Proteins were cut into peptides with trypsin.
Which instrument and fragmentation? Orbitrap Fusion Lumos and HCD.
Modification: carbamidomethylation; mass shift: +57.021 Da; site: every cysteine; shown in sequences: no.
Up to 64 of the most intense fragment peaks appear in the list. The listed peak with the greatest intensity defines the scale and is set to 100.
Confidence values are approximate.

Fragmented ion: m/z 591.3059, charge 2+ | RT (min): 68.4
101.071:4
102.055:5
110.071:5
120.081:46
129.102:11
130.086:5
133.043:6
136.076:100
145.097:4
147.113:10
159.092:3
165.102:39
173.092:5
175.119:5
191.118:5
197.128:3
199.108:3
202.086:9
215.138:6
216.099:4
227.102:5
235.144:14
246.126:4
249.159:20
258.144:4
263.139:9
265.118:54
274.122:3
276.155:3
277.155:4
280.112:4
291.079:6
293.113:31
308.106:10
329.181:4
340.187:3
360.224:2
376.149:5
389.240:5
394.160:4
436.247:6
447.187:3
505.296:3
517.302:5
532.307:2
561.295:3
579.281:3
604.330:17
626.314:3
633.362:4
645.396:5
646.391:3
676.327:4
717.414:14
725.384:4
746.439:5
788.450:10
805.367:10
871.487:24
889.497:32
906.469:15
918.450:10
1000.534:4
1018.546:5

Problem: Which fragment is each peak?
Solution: {"y1 +K": 147.113, "y2 +E": 276.155, "y3 +L": 389.240, "y4 +Q": 517.302, "y5 +S": 604.330, "y6 +L": 717.414, "y7 +A": 788.450, "y8 +T": 889.497, "y9 +E": 1018.546, "b2 +YE": 293.113, "b3 +T": 394.160, "y1-18": 129.102, "y1-17": 130.086, "y2-18": 258.144, "y8-18": 871.487, "y8-18^2": 436.247, "y9-18": 1000.534, "b3-18": 376.149, "b4-18": 447.187, "a2": 265.118, "internal TA-28": 145.097, "internal TA": 173.092, "internal SQ": 216.099, "internal LSQ": 329.181, "imm Q": 101.071, "imm E": 102.055, "imm Y": 136.076}

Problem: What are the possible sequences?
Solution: YETALSQLEK
How sure: very high, 99%

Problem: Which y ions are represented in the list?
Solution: y1, y2, y3, y4, y5, y6, y7, y8 and y9.

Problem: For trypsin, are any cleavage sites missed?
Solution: No site was missed.

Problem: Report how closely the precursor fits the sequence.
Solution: The error is -0.3 ppm relative to the theoretical m/z of 591.3061.